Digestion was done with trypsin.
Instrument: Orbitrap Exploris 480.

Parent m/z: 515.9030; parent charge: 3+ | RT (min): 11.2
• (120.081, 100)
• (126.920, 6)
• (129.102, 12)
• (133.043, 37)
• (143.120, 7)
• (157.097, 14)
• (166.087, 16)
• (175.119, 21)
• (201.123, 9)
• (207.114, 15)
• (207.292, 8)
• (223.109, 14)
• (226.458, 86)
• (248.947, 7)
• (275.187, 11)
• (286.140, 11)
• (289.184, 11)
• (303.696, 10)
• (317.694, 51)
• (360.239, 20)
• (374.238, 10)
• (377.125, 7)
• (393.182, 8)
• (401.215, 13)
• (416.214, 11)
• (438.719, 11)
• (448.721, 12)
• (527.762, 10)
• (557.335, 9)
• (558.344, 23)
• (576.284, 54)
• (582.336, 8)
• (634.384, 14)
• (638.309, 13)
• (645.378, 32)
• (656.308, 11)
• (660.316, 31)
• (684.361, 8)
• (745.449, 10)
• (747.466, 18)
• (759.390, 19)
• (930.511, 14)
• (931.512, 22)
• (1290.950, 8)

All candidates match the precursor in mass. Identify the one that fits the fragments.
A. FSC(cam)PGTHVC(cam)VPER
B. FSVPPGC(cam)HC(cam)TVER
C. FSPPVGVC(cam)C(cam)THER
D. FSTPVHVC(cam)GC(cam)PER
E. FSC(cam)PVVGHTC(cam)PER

FSC(cam)PGTHVC(cam)VPER, listed as A.

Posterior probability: 0.99
Labelled peaks:
  120.081 F immonium
  576.284 y10^2
  133.043 C(cam) immonium
  660.316 y5
  175.119 y1
  759.390 y6
  207.114 a2
  401.215 y3
  448.721 y7^2
  656.308 y11^2
  527.762 y9^2
  377.125 b3-18